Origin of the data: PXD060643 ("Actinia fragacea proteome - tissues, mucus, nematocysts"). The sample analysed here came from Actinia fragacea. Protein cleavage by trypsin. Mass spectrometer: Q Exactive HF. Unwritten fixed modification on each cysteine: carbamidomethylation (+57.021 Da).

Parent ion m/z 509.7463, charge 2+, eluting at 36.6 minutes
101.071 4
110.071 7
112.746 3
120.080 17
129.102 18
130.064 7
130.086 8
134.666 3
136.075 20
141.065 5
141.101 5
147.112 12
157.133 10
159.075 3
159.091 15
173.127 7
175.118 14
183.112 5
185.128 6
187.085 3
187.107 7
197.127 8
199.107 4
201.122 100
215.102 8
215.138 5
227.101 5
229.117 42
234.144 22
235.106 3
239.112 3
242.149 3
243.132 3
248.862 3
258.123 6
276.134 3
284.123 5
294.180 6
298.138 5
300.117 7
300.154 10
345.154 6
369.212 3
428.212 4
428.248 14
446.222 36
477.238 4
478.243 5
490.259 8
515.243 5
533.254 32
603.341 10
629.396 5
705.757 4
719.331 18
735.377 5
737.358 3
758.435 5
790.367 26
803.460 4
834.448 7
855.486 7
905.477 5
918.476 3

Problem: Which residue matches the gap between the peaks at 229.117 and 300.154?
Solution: Difference 71.037, in line with alanine (A) (residue mass 71.037).

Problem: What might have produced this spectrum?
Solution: DLAWSPDSK
Confidence in the match: confident, 99%

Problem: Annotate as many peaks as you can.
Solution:
ion	m/z
y1-H2O	129.102
y1-NH3	130.086
y1	147.112
int LA-CO	157.133
imm(W)	159.091
int LA	185.128
a2	201.122
y4-NH3++	215.102
b2	229.117
y2	234.144
y5-H2O++	258.123
int SPD	300.117
b3	300.154
int AWS	345.154
y4-H2O	428.212
y4	446.222
y5-H2O	515.243
y5	533.254
y6	719.331
y7	790.367